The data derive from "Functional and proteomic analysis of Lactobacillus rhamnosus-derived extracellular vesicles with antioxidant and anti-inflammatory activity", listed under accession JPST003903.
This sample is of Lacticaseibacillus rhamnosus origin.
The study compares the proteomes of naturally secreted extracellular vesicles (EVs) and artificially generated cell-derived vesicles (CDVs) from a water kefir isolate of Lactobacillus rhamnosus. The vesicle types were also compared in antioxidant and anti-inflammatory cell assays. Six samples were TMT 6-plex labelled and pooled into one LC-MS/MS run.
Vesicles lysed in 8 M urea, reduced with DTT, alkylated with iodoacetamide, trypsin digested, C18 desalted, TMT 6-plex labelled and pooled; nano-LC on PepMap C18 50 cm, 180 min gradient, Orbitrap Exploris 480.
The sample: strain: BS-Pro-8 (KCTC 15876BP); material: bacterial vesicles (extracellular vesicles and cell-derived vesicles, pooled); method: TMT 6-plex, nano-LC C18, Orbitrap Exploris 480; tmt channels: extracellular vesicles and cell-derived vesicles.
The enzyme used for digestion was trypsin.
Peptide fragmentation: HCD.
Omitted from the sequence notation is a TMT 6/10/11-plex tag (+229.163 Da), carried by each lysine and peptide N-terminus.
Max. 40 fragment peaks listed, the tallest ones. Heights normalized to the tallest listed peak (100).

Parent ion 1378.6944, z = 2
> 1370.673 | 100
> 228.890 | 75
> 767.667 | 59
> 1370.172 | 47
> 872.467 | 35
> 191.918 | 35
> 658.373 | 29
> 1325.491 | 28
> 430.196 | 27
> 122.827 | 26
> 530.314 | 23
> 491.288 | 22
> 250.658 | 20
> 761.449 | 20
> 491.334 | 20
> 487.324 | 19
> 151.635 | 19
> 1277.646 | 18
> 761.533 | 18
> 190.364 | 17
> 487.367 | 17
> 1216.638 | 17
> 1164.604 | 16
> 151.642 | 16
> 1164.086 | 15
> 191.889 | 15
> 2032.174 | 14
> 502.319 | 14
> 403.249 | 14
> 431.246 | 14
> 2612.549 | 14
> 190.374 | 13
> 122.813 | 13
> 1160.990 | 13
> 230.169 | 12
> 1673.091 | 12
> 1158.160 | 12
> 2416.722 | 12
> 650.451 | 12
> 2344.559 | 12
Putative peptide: SNVQVDTAFYADSLRPAYVPEAN, probability 85%
Modifications: only the fixed ones | Share of listed intensity explained: 37% | Backbone bonds with an ion: 6 of 22 | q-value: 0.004 | Precursor neutral mass: 2755.374 Da | Cleavage: one end was not made by the enzyme
Explained peaks:
  1370.673 precursor-NH3++ isotope
  1370.172 precursor-NH3++
  872.467 b6
  658.373 b4
  430.196 y4
  530.314 b3
  1216.638 y11
  1164.086 b19++
  502.319 a3
  403.249 a2
  431.246 b2
  230.169 cleaved tag